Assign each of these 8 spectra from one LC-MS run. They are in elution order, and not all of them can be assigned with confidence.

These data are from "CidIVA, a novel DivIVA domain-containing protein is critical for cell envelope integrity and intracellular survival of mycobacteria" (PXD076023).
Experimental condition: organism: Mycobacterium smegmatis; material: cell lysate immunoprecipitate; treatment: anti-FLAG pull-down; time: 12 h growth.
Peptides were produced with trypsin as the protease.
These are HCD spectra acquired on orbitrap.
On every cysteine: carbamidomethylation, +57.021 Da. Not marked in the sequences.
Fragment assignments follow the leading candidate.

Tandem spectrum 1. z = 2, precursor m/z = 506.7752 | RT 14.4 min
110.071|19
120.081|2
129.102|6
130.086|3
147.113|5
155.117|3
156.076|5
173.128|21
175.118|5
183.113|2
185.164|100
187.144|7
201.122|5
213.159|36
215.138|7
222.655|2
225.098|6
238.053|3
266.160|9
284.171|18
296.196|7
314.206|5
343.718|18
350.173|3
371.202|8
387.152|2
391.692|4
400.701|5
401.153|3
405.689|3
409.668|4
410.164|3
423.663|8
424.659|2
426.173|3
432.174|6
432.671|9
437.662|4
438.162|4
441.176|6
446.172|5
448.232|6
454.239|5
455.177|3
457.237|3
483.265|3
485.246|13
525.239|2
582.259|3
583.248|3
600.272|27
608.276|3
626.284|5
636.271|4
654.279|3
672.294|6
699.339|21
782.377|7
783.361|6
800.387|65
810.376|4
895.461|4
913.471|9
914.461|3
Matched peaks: 147.113 y1, 284.171 y2, 371.202 y3, 485.246 y4, 600.272 y5, 699.339 y6, 350.173 y6²⁺, 800.387 y7, 400.701 y7²⁺, 913.471 y8, 457.237 y8²⁺, 213.159 b2, 314.206 b3, 129.102 y1-H2O, 130.086 y1-NH3, 266.160 y2-H2O, 582.259 y5-H2O, 583.248 y5-NH3, 782.377 y7-H2O, 783.361 y7-NH3, 391.692 y7-H2O²⁺, 895.461 y8-H2O, 448.232 y8-H2O²⁺, 296.196 b3-H2O, 185.164 a2, 173.128 internal TV-CO, 183.113 internal TV-H2O, 187.144 internal LT-CO, 201.122 internal TV, 215.138 internal LT, 225.098 internal SH, 110.071 immonium H
Candidate: VLTVDNSHK, probability 99%
Formula: C43H73N13O15; Measured neutral mass: 1011.536 Da

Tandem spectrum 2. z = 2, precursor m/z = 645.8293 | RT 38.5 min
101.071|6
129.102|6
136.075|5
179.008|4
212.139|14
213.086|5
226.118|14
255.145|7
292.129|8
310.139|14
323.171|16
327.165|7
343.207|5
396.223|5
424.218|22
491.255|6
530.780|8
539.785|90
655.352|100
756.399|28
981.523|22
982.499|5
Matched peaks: 343.207 y3, 655.352 y7, 756.399 y8, 491.255 y10²⁺, 539.785 y11²⁺, 213.086 b2, 310.139 b3, 255.145 y2-NH3, 530.780 y11-H2O²⁺, 292.129 b3-H2O, 226.118 internal PQ, 323.171 internal PPQ, 327.165 internal PQT, 424.218 internal TPPQ, 101.071 immonium Q
Candidate: (pyro)-QTPPQTPGGTAPR, probability 90%
Formula: C55H87N17O19; Measured neutral mass: 1289.644 Da

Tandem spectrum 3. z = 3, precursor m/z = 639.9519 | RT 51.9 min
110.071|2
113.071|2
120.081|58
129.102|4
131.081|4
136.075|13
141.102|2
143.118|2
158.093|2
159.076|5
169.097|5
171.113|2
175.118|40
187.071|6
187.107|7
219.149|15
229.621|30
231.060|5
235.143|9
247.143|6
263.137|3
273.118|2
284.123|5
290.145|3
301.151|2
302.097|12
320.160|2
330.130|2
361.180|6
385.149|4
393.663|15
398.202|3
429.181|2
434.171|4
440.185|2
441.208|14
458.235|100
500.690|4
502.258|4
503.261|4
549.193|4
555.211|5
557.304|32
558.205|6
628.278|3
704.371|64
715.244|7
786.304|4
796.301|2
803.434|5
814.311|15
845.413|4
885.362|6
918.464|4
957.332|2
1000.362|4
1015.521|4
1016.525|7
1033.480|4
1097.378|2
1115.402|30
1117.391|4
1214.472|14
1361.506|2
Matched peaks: 175.118 y1, 290.145 y2, 361.180 y3, 458.235 y4, 229.621 y4²⁺, 557.304 y5, 704.371 y6, 803.434 y7, 918.464 y8, 1033.480 y9, 159.076 b2, 440.185 b5, 555.211 b6, 715.244 b7, 814.311 b8, 500.690 b10²⁺, 1115.402 b11, 558.205 b11²⁺, 1214.472 b12, 158.093 y1-NH3, 273.118 y2-NH3, 441.208 y4-NH3, 796.301 b8-H2O, 434.171 b9-H2O²⁺, 549.193 b11-H2O²⁺, 131.081 a2, 141.102 internal PA-CO, 143.118 internal VA-CO, 169.097 internal PA, 171.113 internal VA, 187.071 internal AD, 219.149 internal VF-CO, 231.060 internal DD, 247.143 internal VF, 284.123 internal PAD, 302.097 internal ADD, 330.130 internal DDV, 110.071 immonium H, 120.081 immonium F
Candidate: GTGSHDCVADDVFVPADR, probability 99%
Formula: C79H120N24O30S; Measured neutral mass: 1916.834 Da

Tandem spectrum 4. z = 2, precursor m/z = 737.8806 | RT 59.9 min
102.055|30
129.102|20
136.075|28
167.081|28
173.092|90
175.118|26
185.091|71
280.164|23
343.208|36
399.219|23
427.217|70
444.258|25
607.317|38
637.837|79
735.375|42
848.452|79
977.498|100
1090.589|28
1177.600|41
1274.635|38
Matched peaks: 175.118 y1, 343.208 y3, 444.258 y4, 607.317 y5, 735.375 y6, 848.452 y7, 977.498 y8, 1090.589 y9, 1177.600 y10, 637.837 y11²⁺, 173.092 a2, 167.081 internal PS-H2O, 185.091 internal PS, 427.217 internal EPSI, 102.055 immonium E, 136.075 immonium Y
Candidate: AEPSIEIQYTPAR, probability 99%
Formula: C65H103N17O22; Measured neutral mass: 1473.747 Da

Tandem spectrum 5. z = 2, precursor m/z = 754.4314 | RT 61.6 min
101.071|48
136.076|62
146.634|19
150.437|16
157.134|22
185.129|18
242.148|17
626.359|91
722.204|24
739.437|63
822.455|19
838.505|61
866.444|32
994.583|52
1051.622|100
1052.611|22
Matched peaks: 626.359 y6, 739.437 y7, 838.505 y8, 994.583 y10, 1051.622 y11, 185.129 b2, 242.148 b3, 157.134 a2, 101.071 immonium Q
Candidate: ALGSQGGVVLGPTPVR, probability 90%
Formula: C66H114N20O20; Measured neutral mass: 1506.848 Da

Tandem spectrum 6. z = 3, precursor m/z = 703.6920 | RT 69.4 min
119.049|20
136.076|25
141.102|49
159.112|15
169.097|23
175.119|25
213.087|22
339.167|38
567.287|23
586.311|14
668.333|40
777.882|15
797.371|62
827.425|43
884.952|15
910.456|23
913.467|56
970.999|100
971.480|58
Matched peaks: 175.119 y1, 567.287 y5, 668.333 y6, 797.371 y7, 910.456 y8, 884.952 y15²⁺, 913.467 y16²⁺, 970.999 y17²⁺, 169.097 b2, 141.102 a2, 213.087 internal PD, 136.076 immonium Y
Candidate: APDGTLIRDPYIETSAYAR, probability 90%
Formula: C93H145N25O31; Measured neutral mass: 2108.054 Da

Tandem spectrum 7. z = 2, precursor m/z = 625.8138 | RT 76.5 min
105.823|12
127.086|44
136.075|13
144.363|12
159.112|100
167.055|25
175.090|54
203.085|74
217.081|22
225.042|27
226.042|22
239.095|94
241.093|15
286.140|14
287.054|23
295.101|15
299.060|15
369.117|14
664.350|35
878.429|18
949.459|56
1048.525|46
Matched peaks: 664.350 y6, 878.429 y8, 949.459 y9, 1048.525 y10, 203.085 b2, 175.090 a2, 286.140 internal VAD
Candidate: AMVADVVGEFGR, probability 90%
Formula: C54H87N15O17S; Measured neutral mass: 1249.613 Da

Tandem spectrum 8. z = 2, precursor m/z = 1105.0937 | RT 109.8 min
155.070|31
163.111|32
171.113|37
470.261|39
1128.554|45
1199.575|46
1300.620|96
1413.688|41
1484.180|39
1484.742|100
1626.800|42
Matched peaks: 1128.554 y10, 1484.742 y14, 171.113 b2, 470.261 b5
Candidate: AVADLIAAALTATNDDQLGPLR, probability 60% / another sequence or form, probability 40%
Measured neutral mass: 2208.173 Da